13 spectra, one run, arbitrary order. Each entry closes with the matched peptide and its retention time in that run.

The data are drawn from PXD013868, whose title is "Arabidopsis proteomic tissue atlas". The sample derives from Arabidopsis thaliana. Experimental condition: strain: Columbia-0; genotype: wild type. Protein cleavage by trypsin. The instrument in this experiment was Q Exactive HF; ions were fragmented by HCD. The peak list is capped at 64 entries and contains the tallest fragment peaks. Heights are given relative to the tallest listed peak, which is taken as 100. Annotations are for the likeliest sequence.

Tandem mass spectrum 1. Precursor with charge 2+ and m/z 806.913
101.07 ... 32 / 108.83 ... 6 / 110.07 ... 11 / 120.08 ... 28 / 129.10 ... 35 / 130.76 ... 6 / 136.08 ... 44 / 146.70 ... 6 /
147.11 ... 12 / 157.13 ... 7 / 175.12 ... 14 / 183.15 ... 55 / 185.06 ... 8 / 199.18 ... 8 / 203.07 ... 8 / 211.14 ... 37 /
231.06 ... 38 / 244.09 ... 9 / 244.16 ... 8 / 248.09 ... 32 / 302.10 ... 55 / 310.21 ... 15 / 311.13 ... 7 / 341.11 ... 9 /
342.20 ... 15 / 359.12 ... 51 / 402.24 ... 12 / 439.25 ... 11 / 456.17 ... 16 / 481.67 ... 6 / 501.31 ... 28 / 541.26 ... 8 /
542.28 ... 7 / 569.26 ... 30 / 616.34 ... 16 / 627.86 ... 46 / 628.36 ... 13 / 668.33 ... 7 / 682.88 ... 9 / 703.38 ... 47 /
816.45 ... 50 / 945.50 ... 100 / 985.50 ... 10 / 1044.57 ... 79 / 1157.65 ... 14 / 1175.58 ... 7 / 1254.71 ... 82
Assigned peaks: y1 +R 175.12, y3 +NL 402.24, y4 +V 501.31, y5 +D 616.34, y6 +S 703.38, y7 +L 816.45, y8 +E 945.50, y9 +V 1044.57, y10 +I 1157.65, y11 +P 1254.71, y11++ 627.86, b2 +DD 231.06, b3 +Q 359.12, b4 +P 456.17, b5 +I 569.26, b6 +V 668.33, y12-H2O++ 682.88, b3-H2O 341.11, a2 203.07, a5 541.26, internal PI-CO 183.15, internal PI 211.14, internal PIV 310.21, internal IVE 342.20, internal PIVE 439.25, imm. Q 101.07
Interpretation: DDQPIVELSDVNLR - secure
Recorded at 86.7 min

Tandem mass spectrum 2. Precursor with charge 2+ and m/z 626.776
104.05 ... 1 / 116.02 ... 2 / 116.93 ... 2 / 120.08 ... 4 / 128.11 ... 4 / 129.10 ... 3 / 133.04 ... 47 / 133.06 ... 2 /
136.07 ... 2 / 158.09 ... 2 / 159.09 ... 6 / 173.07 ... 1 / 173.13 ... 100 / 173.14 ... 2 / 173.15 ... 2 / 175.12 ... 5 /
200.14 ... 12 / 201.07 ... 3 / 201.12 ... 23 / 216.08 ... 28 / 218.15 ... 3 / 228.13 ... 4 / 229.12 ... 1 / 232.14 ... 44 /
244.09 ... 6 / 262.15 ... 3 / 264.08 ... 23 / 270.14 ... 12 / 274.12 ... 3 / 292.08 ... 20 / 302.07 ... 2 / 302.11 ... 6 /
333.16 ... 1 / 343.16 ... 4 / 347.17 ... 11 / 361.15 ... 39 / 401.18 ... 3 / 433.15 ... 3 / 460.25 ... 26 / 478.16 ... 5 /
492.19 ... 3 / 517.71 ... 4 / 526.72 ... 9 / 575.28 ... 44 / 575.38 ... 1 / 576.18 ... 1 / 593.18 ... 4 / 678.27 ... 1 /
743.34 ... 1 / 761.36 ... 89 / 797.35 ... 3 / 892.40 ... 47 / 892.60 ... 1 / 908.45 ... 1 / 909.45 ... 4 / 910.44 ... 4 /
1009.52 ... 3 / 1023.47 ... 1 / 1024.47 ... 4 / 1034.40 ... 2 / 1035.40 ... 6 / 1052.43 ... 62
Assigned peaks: y1 +R 175.12, y2 +G 232.14, y3 +D 347.17, y4 +L 460.25, y5 +D 575.28, y6 +W 761.36, y7 +M 892.40, y8 +C[Carbamidomethyl] 1052.43, y8++ 526.72, b2 +SI 201.12, b3 +C[Carbamidomethyl] 361.15, b4 +M 492.19, b5 +W 678.27, y1-NH3 158.09, y6-H2O 743.34, y8-NH3 1035.40, y8-H2O++ 517.71, a2 173.13, a3 333.16, internal DL 229.12, internal C[Carbamidomethyl]M-CO 264.08, internal IC[Carbamidomethyl] 274.12, internal C[Carbamidomethyl]M 292.08, internal MWD 433.15, internal C[Carbamidomethyl]MW 478.16, internal C[Carbamidomethyl]MWD 593.18, imm. M 104.05, imm. C(cam) 133.04, imm. W 159.09
Interpretation: SIC[Carbamidomethyl]MWDLDGR - secure
Recorded at 82.1 min

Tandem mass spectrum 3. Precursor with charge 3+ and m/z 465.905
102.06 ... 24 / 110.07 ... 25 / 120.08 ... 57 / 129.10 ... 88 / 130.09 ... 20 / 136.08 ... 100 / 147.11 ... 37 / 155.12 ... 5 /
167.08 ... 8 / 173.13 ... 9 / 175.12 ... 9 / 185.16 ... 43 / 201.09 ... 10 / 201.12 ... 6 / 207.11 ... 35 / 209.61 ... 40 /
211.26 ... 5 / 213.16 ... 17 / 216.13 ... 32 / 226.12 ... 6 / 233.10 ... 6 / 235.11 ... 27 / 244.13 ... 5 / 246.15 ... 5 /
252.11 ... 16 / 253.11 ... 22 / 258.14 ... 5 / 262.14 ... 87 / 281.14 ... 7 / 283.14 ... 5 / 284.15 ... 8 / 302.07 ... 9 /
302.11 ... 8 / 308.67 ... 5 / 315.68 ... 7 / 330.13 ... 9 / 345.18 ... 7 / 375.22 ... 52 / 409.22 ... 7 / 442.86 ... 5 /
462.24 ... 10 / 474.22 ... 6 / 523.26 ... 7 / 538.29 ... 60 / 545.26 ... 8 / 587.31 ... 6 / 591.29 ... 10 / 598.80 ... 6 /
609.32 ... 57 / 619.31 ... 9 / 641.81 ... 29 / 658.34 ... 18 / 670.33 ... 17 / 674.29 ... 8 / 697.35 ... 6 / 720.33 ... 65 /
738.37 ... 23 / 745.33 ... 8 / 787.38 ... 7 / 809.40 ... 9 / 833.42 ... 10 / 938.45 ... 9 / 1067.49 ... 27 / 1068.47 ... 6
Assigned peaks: y1 +K 147.11, y2 +D 262.14, y3 +I 375.22, y4 +Y 538.29, y5 +A 609.32, y6 +E 738.37, y7 +A 809.40, y8 +E 938.45, y9 +E 1067.49, y11++ +SK 641.81, b2 +LS 201.12, b5 +KEE 587.31, b6 +A 658.34, b7 +E 787.38, y1-H2O 129.10, y1-NH3 130.09, y2-H2O 244.13, a2 173.13, internal EA 201.09, internal AY-CO 207.11, internal SK 216.13, internal AY 235.11, internal KE 258.14, internal EEA 330.13, internal SKE 345.18, internal SKEE 474.22, imm. E 102.06, imm. Y 136.08
Interpretation: LSKEEAEAYIDK - secure
Recorded at 51.9 min

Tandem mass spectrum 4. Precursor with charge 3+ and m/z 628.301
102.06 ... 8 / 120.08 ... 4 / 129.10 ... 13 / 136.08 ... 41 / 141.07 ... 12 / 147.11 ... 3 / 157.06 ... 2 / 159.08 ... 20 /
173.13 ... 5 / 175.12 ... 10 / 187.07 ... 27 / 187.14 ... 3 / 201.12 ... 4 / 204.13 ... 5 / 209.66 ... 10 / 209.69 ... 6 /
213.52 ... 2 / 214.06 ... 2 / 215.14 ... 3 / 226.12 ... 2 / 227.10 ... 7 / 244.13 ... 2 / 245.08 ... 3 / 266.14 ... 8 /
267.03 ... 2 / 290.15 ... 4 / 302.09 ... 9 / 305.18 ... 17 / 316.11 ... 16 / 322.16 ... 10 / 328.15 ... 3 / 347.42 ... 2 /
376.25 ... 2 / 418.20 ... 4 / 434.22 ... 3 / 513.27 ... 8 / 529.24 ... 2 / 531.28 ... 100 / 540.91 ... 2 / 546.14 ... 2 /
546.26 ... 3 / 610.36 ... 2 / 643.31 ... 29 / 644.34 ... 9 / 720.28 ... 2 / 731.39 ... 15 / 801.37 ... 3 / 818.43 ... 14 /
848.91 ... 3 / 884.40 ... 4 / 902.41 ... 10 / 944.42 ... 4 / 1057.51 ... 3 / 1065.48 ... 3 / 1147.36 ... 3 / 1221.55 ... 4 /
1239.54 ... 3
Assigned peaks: y1 +K 147.11, y2 +G 204.13, y3 +T 305.18, y4 +E 434.22, y5 +P 531.28, y5++ 266.14, y7 +SI 731.39, y8 +S 818.43, y15++ 848.91, b2 +GE 187.07, b3 +E 316.11, b7 801.37, b8 +T 902.41, b9 +Y 1065.48, b11 +SS 1239.54, y1-H2O 129.10, y5-H2O 513.27, b6-NH3++ 328.15, b8-H2O 884.40, b11-H2O 1221.55, a2 159.08, internal SI-CO 173.13, internal SI 201.12, internal PE 227.10, internal DK 244.13, imm. E 102.06, imm. Y 136.08
Interpretation: GEEIDKETYSSIPETGK - secure
Recorded at 49.6 min

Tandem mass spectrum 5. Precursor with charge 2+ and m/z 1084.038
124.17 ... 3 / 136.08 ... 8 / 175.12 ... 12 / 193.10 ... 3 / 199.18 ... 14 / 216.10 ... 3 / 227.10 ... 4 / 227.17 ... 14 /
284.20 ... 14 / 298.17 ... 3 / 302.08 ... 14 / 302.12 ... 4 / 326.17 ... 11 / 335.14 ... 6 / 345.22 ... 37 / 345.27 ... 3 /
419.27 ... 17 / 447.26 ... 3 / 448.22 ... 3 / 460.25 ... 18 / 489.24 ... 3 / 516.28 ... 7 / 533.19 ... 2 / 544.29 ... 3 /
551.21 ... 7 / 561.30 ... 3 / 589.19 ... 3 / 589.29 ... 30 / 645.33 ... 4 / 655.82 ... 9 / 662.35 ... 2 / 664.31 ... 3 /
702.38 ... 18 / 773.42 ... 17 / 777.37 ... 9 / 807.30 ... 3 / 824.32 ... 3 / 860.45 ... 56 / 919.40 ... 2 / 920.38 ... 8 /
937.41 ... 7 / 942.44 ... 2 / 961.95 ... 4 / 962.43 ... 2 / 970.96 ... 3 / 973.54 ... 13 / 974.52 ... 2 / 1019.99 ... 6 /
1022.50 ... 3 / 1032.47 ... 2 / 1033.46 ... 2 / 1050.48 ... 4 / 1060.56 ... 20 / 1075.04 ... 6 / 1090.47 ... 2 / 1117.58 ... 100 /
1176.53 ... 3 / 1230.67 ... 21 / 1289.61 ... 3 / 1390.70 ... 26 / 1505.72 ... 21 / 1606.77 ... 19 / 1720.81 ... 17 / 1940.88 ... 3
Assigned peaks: y1 +R 175.12, y3 +GL 345.22, y4 +D 460.25, y5 +E 589.29, y6 +I 702.38, y7 +A 773.42, y8 +S 860.45, y9 +I 973.54, y10 +S 1060.56, y11 +G 1117.58, y12 +I 1230.67, y13 +C[Carbamidomethyl] 1390.70, y14 +D 1505.72, y15 +T 1606.77, y16 +N 1720.81, y17++ +Y 942.44, y18 +G 1940.88, y18++ 970.96, b2 +LL 227.17, b3 +G 284.20, b4 +Y 447.26, b5 +N 561.30, b6 +T 662.35, b7 +D 777.37, b8 +C[Carbamidomethyl] 937.41, b9 +I 1050.48, y18-H2O++ 961.95, b6-NH3 645.33, b8-H2O 919.40, b8-NH3 920.38, b9-H2O 1032.47, b9-NH3 1033.46, b11-H2O 1176.53, b12-H2O 1289.61, a2 199.18, a4 419.27, a9 1022.50, p-H2O++ 1075.04, internal NT 216.10, internal GYN 335.14, internal LGYN 448.22, imm. Y 136.08
Interpretation: LLGYNTDC[Carbamidomethyl]IGSISAIEDGLR - secure
Recorded at 103.1 min

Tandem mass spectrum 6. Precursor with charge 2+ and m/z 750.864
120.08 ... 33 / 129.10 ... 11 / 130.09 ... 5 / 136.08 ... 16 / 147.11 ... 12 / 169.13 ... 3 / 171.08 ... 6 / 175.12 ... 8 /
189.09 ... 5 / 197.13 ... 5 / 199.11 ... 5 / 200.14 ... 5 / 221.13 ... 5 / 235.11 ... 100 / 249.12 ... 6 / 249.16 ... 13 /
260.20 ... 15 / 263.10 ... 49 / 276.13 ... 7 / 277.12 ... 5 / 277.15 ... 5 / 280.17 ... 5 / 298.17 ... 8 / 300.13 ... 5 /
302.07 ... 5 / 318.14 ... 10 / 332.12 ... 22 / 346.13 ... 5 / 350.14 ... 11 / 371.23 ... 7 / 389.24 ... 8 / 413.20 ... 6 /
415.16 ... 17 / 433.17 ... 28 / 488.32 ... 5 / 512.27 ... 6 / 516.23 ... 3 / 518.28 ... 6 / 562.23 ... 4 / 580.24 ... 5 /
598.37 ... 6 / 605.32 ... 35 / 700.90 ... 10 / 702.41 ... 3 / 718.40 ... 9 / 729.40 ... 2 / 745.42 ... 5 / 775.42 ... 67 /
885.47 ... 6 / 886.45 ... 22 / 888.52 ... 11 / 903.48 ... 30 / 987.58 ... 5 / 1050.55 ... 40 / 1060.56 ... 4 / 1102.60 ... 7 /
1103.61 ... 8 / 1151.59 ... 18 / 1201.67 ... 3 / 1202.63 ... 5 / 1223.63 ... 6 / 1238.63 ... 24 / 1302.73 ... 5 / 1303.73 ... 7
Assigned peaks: y1 +K 147.11, y2 +L 260.20, y3 +E 389.24, y4 +E 518.28, y5 +S 605.32, y6 +I 718.40, y7 +G 775.42, y8 +Q 903.48, y9 +F 1050.55, y10 +T 1151.59, y11 +S 1238.63, b2 +DF 263.10, b3 +S 350.14, y1-H2O 129.10, y1-NH3 130.09, y3-H2O 371.23, y8-H2O 885.47, y8-NH3 886.45, b3-H2O 332.12, b4-H2O 433.17, b5-H2O 580.24, a2 235.11, internal ST-H2O 171.08, internal ST 189.09, internal TF-CO 221.13, internal TF 249.12, internal FQ 276.13, imm. F 120.08
Interpretation: DFSTFQGISEELK - secure
Recorded at 91.7 min

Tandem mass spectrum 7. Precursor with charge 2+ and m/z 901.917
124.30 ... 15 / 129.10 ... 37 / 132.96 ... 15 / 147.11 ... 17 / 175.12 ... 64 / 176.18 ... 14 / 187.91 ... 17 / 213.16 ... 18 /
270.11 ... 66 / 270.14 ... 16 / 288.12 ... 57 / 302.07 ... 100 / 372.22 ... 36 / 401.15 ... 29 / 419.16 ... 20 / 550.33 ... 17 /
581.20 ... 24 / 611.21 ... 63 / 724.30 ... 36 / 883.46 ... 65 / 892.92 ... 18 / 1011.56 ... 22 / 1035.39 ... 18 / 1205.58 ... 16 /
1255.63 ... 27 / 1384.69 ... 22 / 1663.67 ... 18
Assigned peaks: y1 +R 175.12, y4 +YIV 550.33, y7 +DAF 883.46, y8 +K 1011.56, y10 +DE 1255.63, y11 +E 1384.69, b3 +[Acetyl]-GST 288.12, b4 +M 419.16, b9 1035.39, b3-H2O 270.11, b4-H2O 401.15, p-H2O++ 892.92, internal IV 213.16
Interpretation: [Acetyl]-GSTMEDEKDAFYIVR - secure
Recorded at 82.3 min

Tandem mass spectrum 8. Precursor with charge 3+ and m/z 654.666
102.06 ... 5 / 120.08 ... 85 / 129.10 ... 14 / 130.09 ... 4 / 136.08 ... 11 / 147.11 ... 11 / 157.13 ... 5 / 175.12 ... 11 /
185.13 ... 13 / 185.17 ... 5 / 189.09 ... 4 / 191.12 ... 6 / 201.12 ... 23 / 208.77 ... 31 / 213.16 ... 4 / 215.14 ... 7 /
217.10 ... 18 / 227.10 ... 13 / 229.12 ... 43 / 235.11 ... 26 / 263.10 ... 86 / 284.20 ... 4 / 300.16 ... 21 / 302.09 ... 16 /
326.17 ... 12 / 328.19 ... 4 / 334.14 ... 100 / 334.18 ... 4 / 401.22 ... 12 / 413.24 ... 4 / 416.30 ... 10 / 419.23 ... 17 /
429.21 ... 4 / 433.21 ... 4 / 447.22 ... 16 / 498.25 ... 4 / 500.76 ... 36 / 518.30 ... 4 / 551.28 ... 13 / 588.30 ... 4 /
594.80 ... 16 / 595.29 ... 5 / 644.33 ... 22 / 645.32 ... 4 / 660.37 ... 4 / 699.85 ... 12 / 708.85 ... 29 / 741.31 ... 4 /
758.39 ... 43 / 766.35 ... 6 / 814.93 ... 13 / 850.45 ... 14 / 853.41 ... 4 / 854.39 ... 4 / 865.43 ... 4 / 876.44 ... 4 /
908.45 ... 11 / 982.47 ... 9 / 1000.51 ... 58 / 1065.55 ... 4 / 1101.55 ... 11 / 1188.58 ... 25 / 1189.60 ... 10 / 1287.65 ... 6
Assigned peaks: y1 +K 147.11, y3 +RL 416.30, y5 +ED 660.37, y8 +PNE 1000.51, y8++ 500.76, y9 +T 1101.55, y9++ 551.28, y10 +S 1188.58, y10++ 594.80, y11 +V 1287.65, y11++ 644.33, y12++ +E 708.85, y13++ +V 758.39, y14++ +L 814.93, y15++ +A 850.45, b2 +FD 263.10, b3 +A 334.14, b4 +L 447.22, b16++ 908.45, y1-H2O 129.10, y1-NH3 130.09, y12-H2O++ 699.85, b4-H2O 429.21, a2 235.11, a4 419.23, internal AL-CO 157.13, internal AL 185.13, internal LV-CO 185.17, internal ST 189.09, internal VE-CO 201.12, internal LV 213.16, internal VE 229.12, internal ALV 284.20, internal DAL 300.16, internal VEV 328.19, internal ALVE 413.24, internal PNEEDR 741.31, imm. E 102.06, imm. F 120.08
Interpretation: FDALVEVSTPNEEDRLK - secure
Recorded at 72.2 min

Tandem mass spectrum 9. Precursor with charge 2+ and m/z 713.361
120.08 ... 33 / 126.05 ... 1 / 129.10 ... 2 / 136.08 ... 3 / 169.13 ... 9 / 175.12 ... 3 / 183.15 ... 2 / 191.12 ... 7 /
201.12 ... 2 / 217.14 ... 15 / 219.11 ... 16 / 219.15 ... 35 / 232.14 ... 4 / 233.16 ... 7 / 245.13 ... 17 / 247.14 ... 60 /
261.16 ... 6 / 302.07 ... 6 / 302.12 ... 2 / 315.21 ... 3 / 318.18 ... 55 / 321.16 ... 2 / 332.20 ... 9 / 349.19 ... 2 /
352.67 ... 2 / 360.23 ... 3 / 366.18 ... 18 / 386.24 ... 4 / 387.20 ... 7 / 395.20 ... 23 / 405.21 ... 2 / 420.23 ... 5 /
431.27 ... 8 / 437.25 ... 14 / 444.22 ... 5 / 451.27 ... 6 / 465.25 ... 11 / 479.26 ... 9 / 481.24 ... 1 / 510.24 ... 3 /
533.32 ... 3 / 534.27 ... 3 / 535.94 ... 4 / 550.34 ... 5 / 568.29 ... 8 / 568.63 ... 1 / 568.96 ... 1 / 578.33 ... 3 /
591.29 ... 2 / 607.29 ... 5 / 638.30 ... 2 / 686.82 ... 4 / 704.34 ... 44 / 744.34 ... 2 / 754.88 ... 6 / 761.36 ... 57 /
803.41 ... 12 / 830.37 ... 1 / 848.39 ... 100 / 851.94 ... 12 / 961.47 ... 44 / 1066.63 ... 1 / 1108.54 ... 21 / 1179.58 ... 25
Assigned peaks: y1 +R 175.12, y2 +G 232.14, y3 +Y 395.20, y4 +D 510.24, y5 +P 607.29, y6 +P 704.34, y6++ 352.67, y7 +G 761.36, y8 +S 848.39, y9 +L 961.47, y9++ 481.24, y10 +F 1108.54, y11 +A 1179.58, b2 +VF 247.14, b3 +A 318.18, b4 +F 465.25, b5 +L 578.33, y7-NH3 744.34, y8-H2O 830.37, a2 219.15, a4 437.25, a5 550.34, internal FA-CO 191.12, internal LS 201.12, internal FA 219.11, internal FL-CO 233.16, internal FL 261.16, internal AFL 332.20, internal FAF 366.18, internal FLSG 405.21, internal FAFL 479.26, imm. F 120.08, imm. Y 136.08
Interpretation: VFAFLSGPPDYGR - secure
Recorded at 90.5 min

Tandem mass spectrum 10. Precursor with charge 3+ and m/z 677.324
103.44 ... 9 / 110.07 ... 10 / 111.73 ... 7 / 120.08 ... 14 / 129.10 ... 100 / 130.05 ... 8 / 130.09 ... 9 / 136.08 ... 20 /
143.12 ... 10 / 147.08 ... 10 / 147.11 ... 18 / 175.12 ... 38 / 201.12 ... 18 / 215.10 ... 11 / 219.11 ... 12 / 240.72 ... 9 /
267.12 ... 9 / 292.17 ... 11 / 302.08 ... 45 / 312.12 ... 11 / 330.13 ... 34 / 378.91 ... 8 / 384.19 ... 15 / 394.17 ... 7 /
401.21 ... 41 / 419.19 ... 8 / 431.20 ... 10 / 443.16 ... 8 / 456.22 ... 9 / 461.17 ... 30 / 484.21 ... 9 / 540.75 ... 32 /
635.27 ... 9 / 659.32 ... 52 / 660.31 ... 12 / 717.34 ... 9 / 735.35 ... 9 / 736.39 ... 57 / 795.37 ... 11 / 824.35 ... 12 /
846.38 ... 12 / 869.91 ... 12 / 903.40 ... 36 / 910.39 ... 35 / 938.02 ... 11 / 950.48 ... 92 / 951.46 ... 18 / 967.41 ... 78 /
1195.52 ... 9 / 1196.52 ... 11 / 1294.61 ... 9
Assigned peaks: y1 +K 147.11, y6 795.37, y7 +D 910.39, y8 +G 967.41, y8++ 484.21, y9++ +L 540.75, y10 +D 1195.52, y11 +V 1294.61, y15++ 869.91, b2 +KY 292.17, b6 736.39, b8 +VD 950.48, y1-H2O 129.10, y1-NH3 130.09, imm. Y 136.08, y10 isotope 1196.52
Interpretation: KYETTLVDLGDDEEM[Oxidation]KK - secure
Recorded at 56.5 min

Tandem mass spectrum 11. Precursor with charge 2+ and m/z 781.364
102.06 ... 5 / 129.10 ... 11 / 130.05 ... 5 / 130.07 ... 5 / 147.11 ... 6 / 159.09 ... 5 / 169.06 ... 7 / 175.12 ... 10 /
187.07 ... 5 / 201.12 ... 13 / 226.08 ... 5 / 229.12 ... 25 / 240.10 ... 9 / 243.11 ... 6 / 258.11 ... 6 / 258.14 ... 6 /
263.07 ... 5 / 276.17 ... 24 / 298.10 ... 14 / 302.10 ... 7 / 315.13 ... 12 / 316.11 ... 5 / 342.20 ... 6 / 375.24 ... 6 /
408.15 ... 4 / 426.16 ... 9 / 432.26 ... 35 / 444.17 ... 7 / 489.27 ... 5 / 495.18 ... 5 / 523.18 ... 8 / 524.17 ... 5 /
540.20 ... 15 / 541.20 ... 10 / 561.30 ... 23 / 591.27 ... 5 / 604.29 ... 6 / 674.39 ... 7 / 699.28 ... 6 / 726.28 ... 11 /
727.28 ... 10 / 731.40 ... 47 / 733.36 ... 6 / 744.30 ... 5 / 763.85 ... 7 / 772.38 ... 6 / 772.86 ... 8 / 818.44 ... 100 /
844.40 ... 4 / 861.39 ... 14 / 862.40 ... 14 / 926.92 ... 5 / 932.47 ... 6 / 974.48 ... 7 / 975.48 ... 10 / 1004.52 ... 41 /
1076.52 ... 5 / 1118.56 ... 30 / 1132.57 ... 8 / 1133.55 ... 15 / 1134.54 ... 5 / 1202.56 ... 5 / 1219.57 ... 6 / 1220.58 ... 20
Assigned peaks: y1 +R 175.12, y2 +T 276.17, y3 +V 375.24, y4 +G 432.26, y5 +E 561.30, y6 +L 674.39, y7 +G 731.40, y8 +S 818.44, y9 +W 1004.52, y10 +N 1118.56, b2 +EG 187.07, b3 +E 316.11, b4 +Q 444.17, b6 +NW 744.30, b2-H2O 169.06, b3-H2O 298.10, b4-H2O 426.16, b5-H2O 540.20, b5-NH3 541.20, b6-H2O 726.28, b6-NH3 727.28, a1 102.06, p-NH3++ 772.86, internal VT 201.12, internal EQ-H2O 240.10, internal QN 243.11, internal EQ 258.11, internal SGL 258.14, internal GEQ 315.13, imm. W 159.09
Interpretation: EGEQNWSGLEGVTR - secure
Probable second peptide in the scan: IDLSGTIEQDDVQK/2 at m/z 780.89, with y1 147.11, b2 229.12, b3 342.20, y4 489.27, y5 604.29, y7 861.39, y8 974.48, y11 1219.57
Recorded at 66.4 min

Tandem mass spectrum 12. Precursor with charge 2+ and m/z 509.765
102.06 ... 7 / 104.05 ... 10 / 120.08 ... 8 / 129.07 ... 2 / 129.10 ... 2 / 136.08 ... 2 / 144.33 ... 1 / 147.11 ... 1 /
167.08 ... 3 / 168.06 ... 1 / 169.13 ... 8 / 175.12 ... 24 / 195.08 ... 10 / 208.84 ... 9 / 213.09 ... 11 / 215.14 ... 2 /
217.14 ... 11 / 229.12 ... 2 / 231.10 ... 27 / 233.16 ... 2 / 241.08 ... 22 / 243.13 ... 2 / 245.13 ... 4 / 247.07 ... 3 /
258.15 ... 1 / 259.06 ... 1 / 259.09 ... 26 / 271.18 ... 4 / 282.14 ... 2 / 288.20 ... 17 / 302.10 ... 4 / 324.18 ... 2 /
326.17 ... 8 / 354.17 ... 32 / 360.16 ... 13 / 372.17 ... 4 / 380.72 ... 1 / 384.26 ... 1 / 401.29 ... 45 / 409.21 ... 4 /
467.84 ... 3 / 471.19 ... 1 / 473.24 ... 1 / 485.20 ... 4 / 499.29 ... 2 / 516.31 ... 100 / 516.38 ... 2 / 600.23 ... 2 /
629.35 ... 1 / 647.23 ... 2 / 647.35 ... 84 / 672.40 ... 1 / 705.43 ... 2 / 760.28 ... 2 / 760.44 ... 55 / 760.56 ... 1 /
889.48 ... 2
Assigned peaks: y1 +R 175.12, y2 +I 288.20, y3 +L 401.29, y4 +D 516.31, y5 +M 647.35, y5++ 324.18, y6 +L 760.44, y6++ 380.72, y7 +E 889.48, b2 +EE 259.09, b3 +L 372.17, y2-NH3 271.18, y3-NH3 384.26, y4-NH3 499.29, b2-H2O 241.08, b3-H2O 354.17, b4-H2O 485.20, b5-H2O 600.23, a1 102.06, a2 231.10, internal EL-CO 215.14, internal LM-CO 217.14, internal DL 229.12, internal EL 243.13, internal LM 245.13, internal MD 247.07, internal LMD 360.16, internal LMDL 473.24, imm. M 104.05
Interpretation: EELMDLIR - secure
Recorded at 87.7 min

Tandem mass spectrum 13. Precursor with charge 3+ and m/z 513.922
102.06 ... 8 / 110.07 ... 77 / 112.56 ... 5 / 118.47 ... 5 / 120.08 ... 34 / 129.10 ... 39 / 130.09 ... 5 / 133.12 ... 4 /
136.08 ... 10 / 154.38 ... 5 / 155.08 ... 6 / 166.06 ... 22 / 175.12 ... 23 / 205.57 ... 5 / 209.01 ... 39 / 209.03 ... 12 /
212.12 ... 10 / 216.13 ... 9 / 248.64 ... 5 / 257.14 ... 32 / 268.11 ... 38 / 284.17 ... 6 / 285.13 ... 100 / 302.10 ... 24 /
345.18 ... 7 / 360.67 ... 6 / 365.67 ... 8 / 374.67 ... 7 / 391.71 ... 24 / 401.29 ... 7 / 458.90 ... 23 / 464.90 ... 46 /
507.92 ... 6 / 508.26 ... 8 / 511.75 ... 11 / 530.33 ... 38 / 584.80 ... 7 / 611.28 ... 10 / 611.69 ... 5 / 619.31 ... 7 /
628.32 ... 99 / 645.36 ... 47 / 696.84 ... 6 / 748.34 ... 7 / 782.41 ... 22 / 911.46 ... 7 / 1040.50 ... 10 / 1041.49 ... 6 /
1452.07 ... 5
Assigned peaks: y1 +R 175.12, y3 +LL 401.29, y4 +E 530.33, y5 +D 645.36, y6 +H 782.41, y6++ 391.71, y7 +E 911.46, y8 +E 1040.50, y9++ +K 584.80, y10++ +S 628.32, y11++ +H 696.84, y11+++ 464.90, b2 +FH 285.13, y8-H2O++ 511.75, y10-H2O++ 619.31, a2 257.14, p-H2O+++ 507.92, internal SK 216.13, internal SKE 345.18, imm. E 102.06, imm. H 110.07, imm. F 120.08, p-H2O+++ isotope 508.26
Interpretation: FHSKEEHDELLR - secure
Recorded at 29.7 min